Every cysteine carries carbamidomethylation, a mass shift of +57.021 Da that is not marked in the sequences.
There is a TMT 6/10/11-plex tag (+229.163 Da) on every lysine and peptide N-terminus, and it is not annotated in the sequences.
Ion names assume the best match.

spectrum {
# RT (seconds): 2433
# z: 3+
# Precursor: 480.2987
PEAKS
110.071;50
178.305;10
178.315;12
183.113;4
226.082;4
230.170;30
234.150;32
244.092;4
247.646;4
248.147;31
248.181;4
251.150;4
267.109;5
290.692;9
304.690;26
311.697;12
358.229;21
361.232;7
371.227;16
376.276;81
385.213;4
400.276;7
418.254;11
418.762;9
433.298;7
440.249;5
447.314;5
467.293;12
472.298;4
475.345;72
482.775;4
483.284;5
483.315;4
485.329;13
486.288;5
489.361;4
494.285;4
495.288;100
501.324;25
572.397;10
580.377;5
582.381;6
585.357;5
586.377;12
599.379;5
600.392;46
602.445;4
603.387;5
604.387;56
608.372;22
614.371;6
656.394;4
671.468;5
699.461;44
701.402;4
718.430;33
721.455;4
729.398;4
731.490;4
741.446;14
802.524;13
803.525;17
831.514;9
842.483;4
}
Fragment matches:
m/z 110.071: imm. H
m/z 226.082: internal-NE-H2O
m/z 230.170: whole tag
m/z 244.092: internal-NE
m/z 248.147: b2++
m/z 251.150: internal-HL
m/z 304.690: b3++
m/z 358.229: b1+
m/z 361.232: b4++
m/z 376.276: y1+
m/z 418.254: b5++
m/z 467.293: a2+
m/z 475.345: y2+
m/z 482.775: b6++
m/z 495.288: b2+
m/z 580.377: a3+
m/z 586.377: y3-H2O+
m/z 604.387: y3+
m/z 608.372: b3+
m/z 701.402: y4-NH3+
m/z 718.430: y4+
m/z 721.455: b4+
m/z 831.514: y5+
Candidate peptides: {"QHLINEVK": 0.50, "QHLLNEVK": 0.50}
The sequence fits with Ile and with Leu.

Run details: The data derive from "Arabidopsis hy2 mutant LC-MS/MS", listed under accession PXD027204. The sample was prepared from Arabidopsis thaliana. The sample: strain: Col-4; material: seedlings; genotype: wild type; medium: half-strength Murashige and Skoog, 1% sucrose, agar; fraction: 5. Proteins were subjected to digestion with trypsin. MS/MS on Orbitrap Fusion Lumos, fragmentation by HCD.